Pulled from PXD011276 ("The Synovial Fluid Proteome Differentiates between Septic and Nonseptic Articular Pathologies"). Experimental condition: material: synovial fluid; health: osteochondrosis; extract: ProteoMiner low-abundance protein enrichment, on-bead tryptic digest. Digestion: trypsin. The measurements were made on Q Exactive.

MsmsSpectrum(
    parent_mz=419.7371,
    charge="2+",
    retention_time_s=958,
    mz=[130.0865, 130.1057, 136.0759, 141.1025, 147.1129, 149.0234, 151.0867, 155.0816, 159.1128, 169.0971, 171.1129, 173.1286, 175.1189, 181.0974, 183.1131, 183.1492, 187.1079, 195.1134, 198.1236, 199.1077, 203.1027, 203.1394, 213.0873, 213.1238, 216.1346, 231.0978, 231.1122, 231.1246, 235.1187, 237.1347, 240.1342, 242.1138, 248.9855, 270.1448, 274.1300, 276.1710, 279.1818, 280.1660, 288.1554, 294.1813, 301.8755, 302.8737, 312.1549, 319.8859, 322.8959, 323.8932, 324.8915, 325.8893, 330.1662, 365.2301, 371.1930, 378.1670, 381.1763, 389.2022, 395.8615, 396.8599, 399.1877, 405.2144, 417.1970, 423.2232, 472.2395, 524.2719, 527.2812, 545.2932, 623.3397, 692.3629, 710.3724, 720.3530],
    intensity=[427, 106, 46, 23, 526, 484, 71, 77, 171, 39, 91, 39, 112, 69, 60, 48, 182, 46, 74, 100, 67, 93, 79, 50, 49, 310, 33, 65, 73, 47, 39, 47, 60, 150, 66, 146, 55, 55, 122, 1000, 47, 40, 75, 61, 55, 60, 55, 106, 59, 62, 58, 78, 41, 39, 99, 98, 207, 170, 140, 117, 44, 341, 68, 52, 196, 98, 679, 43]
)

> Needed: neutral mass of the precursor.
Subtract 1.00728 from the m/z and multiply the result by 2: 837.460 Da.

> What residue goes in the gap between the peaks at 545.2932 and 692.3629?
gap=147.0697; residue=phenylalanine (F); residue mass=147.0684

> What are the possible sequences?
  KSVTEFK, probability 0.99

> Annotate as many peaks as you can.
y1 = 147.1129 | y2 = 294.1813 | y3 = 423.2232 | y4 = 524.2719 | y5 = 623.3397 | y6 = 710.3724 | b2 = 216.1346 | b5 = 545.2932 | b6 = 692.3629 | y1-NH3 = 130.0865 | y2-H2O = 276.1710 | y3-H2O = 405.2144 | b2-H2O = 198.1236 | b2-NH3 = 199.1077 | b5-H2O = 527.2812 | int(SV-CO) = 159.1128 | int(SV-H2O) = 169.0971 | int(SV) = 187.1079 | int(TE-CO) = 203.1027 | int(TE-H2O) = 213.0873 | int(TE) = 231.0978 | int(SVT-H2O) = 270.1448 | int(SVT) = 288.1554 | int(VTE-H2O) = 312.1549 | int(VTE) = 330.1662 | int(TEF) = 378.1670 | int(SVTE) = 417.1970

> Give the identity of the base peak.
Ion: y2. m/z: 294.1813. Corresponds to the last 2 residues (FK), charge 1+.

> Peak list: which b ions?
b2, b5 and b6.

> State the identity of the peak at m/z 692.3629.
m/z 692.3629 is assigned as b6, that is, the first 6 residues (KSVTEF), charge 1+.

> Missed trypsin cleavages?
1 (after K1).